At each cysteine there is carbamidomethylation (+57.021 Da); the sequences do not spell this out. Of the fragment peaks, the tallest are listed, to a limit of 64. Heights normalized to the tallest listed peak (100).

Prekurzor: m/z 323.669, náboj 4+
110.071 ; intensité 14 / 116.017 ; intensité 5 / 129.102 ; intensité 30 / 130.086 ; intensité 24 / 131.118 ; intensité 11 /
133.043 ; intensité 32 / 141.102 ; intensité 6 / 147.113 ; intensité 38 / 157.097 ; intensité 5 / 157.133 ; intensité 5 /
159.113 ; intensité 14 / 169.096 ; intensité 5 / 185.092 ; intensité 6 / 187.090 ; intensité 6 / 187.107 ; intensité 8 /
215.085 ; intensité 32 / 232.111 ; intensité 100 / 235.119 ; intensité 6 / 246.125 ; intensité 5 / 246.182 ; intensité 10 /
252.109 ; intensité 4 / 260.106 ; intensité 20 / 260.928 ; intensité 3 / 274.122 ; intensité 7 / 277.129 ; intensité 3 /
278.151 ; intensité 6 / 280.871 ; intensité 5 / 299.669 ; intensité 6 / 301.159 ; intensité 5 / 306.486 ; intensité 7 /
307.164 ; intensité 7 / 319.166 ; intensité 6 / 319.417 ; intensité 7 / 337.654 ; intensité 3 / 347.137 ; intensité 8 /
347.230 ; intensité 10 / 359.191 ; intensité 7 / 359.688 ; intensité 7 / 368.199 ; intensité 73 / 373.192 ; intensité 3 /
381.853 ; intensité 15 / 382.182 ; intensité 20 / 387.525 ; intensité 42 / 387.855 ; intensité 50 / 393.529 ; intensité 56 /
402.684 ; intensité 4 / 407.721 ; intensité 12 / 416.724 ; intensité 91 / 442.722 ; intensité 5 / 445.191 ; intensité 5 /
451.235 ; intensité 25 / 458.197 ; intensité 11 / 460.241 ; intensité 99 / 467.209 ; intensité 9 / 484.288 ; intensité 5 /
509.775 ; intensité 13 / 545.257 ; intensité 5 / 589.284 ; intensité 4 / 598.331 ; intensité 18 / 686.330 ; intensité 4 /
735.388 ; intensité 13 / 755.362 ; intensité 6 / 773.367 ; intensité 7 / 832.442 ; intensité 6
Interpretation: ICVSPHNHTVK
Est. probability: 99%
Alternatives: n/a
Modified residues: only the fixed ones
Share of listed intensity explained: 74%
Protein: C-C motif chemokine 28 (CCL28, Q9NRJ3)
Position in protein: 72-82
Precursor neutral mass: 1290.647 Da
Order taken from the database: none
Fragment matches:
* 232.111 = CV-CO internal
* 460.241 = y(8)++
* 416.724 = y(7)++
* 368.199 = y(6)++
* 393.529 = y(10)+++
* 147.113 = y(1)+
* 133.043 = immonium C(cam)
* 129.102 = y(1)-H2O+
* 451.235 = y(8)-H2O++
* 130.086 = y(1)-NH3+
* 260.106 = CV internal
* 598.331 = y(5)+
* 110.071 = immonium H
* 159.113 = VS-CO internal
* 509.775 = y(9)++
* 735.388 = y(6)+
* 407.721 = y(7)-H2O++
* 246.182 = y(2)+
* 347.230 = y(3)+
* 347.137 = CVS internal
* 187.107 = VS internal
* 274.122 = b(2)+
* 359.688 = y(6)-NH3++
* 359.191 = y(6)-H2O++
* 319.417 = precursor-NH3++++
* 307.164 = y(8)+++
* 299.669 = y(5)++
* 832.442 = y(7)+
* 278.151 = y(7)+++
* 319.166 = precursor-H2O++++
* 235.119 = PH internal
* 185.092 = SP internal
* 169.096 = VS-H2O internal
* 246.125 = a(2)+
* 484.288 = y(4)+
* 157.097 = SP-CO internal
* 252.109 = HN internal
* 373.192 = b(3)+

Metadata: The sample was taken from Homo sapiens. Digestion protease: trypsin. Frag. method: HCD.